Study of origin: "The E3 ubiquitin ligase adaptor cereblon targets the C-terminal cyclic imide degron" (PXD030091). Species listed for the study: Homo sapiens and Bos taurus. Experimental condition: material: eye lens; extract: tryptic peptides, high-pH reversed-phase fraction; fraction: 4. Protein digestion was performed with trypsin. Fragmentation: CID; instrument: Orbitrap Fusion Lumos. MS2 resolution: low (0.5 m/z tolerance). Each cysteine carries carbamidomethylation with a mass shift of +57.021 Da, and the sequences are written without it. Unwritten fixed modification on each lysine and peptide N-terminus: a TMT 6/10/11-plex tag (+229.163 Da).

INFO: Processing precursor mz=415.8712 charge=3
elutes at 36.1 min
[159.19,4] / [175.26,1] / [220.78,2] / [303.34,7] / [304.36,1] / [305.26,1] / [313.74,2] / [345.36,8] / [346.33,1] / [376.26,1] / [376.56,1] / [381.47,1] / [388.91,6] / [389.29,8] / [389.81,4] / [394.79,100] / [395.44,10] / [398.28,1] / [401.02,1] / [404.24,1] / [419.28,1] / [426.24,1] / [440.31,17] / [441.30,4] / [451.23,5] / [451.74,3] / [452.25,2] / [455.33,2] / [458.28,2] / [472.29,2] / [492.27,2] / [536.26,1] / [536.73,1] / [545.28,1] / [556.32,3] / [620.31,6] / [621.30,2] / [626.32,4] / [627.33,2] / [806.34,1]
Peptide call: DM[+15.9949]QWHQR
Confidence: very strong
Modified residues: oxidation on M2 | Molecular formula: C50[13C]4H81N16[15N]O15S | Theoretical neutral mass: 1244.5923 Da | Mass error: -0.4 ppm | Bonds covered: 5 of 6 | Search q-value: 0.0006 | Observed mass: 1244.592 Da | Stretches of unproven order: Q6-R7
Explained peaks: Imm-W at 159.19, y3 2+ at 220.78, y2 at 303.34, b1 at 345.36, b4-H2O 2+ at 394.79, y3 at 440.31, y3 isotope at 441.30, y6 2+ at 451.23, b2 at 492.27, b3 at 620.31, b3 isotope at 621.30, y4 at 626.32, y4 isotope at 627.33